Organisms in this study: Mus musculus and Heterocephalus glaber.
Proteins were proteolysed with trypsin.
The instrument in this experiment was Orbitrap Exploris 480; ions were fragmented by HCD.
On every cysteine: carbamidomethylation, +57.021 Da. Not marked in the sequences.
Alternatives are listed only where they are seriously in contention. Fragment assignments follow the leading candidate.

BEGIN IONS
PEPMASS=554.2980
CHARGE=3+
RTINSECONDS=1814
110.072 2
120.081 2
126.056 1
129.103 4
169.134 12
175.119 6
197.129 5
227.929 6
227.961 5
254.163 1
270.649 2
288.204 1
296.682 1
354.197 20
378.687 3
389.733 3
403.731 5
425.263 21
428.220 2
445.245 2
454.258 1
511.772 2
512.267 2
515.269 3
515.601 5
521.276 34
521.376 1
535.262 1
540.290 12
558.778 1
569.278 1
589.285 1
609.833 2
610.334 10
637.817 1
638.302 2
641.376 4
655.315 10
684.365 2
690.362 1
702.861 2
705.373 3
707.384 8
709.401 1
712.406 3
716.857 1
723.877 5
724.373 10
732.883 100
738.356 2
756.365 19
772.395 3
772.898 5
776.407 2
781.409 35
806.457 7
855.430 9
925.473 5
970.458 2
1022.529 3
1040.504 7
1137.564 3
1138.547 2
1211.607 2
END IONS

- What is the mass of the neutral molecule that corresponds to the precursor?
  Taking the proton mass 1.00728 off the m/z and then multiplying by 3 gives 1659.872 Da.

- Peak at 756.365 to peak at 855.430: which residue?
  Observed 99.065, residue mass 99.068, matched to valine (V).

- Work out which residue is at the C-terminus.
  Arginine (R)

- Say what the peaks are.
  732.883 y12²⁺; 781.409 y13²⁺; 521.276 y13³⁺; 425.263 y3; 756.365 y6; 540.290 y4; 169.134 a2; 724.373 y12-NH3²⁺; 655.315 y5; 610.334 internal PRLQD; 855.430 y7; 707.384 internal PPRLQD; 806.457 b7; 175.119 y1; 403.731 b7²⁺; 723.877 y12-H2O²⁺; 197.129 b2; 772.898 y13-NH3²⁺; 378.687 y6²⁺; 970.458 y8; 110.072 imm. H; 1211.607 y10; 738.356 y6-H2O; 270.649 y4²⁺; 428.220 y7²⁺; 254.163 internal PR; 709.401 internal PRLQDV; 288.204 y2

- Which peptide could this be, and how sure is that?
  VPPRLQDVTDDHIR
Assignment confidence: 99%